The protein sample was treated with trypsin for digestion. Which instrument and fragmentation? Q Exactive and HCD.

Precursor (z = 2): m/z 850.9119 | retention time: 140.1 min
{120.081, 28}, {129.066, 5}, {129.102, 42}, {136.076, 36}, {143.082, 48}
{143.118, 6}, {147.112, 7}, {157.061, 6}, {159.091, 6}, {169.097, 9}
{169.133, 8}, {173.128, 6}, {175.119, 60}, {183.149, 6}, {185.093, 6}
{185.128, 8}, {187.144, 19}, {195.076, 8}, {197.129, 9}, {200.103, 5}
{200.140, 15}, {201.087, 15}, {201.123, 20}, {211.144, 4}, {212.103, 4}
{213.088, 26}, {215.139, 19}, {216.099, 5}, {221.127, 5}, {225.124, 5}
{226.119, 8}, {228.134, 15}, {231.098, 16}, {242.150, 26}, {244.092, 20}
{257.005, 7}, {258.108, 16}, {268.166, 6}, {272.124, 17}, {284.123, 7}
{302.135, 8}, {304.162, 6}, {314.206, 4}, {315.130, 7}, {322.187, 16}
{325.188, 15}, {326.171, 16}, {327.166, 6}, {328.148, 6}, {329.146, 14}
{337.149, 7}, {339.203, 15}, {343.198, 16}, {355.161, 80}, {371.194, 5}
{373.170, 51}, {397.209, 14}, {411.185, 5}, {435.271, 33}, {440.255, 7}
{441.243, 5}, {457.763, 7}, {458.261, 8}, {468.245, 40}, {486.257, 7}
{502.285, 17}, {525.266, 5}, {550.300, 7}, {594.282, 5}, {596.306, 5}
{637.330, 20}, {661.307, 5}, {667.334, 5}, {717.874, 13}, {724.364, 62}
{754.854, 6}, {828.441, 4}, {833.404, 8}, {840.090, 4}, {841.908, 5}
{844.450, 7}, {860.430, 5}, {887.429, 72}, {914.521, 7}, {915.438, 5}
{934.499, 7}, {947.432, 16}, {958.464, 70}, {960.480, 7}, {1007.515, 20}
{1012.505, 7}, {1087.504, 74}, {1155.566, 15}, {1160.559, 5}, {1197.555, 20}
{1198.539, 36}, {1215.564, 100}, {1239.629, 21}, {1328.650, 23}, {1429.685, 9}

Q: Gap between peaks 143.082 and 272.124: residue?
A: Difference 129.042, in line with glutamate (E) (residue mass 129.043).

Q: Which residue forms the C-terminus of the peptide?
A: R = arginine.

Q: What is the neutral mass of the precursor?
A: Neutral mass = 2 × (m/z − 1.00728) = 1699.809 Da.

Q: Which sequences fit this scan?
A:
1. AAETIQEAYSSDIFR 99%

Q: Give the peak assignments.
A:
- 175.119: y1
- 322.187: y2
- 435.271: y3
- 550.300: y4
- 637.330: y5
- 724.364: y6
- 887.429: y7
- 958.464: y8
- 1087.504: y9
- 1215.564: y10
- 1328.650: y11
- 1429.685: y12
- 143.082: b2
- 272.124: b3
- 373.170: b4
- 486.257: b5
- 1197.555: y10-H2O
- 1198.539: y10-NH3
- 355.161: b4-H2O
- 468.245: b5-H2O
- 596.306: b6-H2O
- 458.261: a5
- 841.908: precursor-H2O^2
- 187.144: int. TI-CO
- 197.129: int. TI-H2O
- 201.087: int. AE
- 213.088: int. ET-H2O
- 215.139: int. TI
- 231.098: int. ET
- 242.150: int. IQ
- 258.108: int. QE
- 284.123: int. AET-H2O
- 302.135: int. AET
- 325.188: int. TIQ-H2O
- 329.146: int. QEA
- 343.198: int. TIQ
- 371.194: int. IQE
- 120.081: imm(F)
- 136.076: imm(Y)

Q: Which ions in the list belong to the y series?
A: y1, y2, y3, y4, y5, y6, y7, y8, y9, y10, y11 and y12.

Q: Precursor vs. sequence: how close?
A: The calculated value is m/z 850.9099, and the resulting error is +2.3 ppm.

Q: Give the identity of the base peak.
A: m/z 1215.564 represents y10, namely the last 10 residues (QEAYSSDIFR), charge 1+.

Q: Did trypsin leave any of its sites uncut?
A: Count: 0.